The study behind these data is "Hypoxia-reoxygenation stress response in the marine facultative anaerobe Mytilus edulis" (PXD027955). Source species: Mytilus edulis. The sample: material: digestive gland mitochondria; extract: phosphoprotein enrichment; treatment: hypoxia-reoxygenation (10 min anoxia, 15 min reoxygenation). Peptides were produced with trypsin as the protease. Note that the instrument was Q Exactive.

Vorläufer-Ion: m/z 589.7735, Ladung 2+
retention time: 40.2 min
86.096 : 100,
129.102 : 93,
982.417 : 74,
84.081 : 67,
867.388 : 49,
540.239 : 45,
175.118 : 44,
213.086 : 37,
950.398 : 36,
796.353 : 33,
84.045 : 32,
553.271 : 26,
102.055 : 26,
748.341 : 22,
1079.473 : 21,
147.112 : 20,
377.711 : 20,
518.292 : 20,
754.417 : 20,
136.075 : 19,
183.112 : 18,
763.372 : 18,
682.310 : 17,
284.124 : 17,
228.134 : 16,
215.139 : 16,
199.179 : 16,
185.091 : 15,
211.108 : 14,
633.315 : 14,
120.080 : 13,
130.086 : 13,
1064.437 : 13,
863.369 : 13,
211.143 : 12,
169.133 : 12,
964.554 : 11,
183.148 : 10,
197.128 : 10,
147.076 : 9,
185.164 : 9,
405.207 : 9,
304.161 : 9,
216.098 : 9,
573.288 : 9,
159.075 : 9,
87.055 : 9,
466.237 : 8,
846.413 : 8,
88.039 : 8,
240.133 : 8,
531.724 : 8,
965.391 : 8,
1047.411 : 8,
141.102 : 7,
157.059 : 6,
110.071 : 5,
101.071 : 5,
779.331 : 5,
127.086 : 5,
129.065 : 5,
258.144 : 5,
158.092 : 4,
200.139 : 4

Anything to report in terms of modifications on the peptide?
Nope.

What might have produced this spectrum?
- VPDANESSGFR - 99%

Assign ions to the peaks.
immonium E-H2O at 84.045; immonium N at 87.055; immonium D at 88.039; immonium E at 102.055; immonium F at 120.080; y1-NH3 at 158.092; a2 at 169.133; y1 at 175.118; b2 at 197.128; int(PDA) at 284.124; y4 at 466.237; y10-NH3++ at 531.724; y10++ at 540.239; y5 at 553.271; y6 at 682.310; y7-NH3 at 779.331; y7 at 796.353; y8 at 867.388; y9-NH3 at 965.391; y9 at 982.417; y10 at 1079.473

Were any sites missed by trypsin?
The peptide contains none.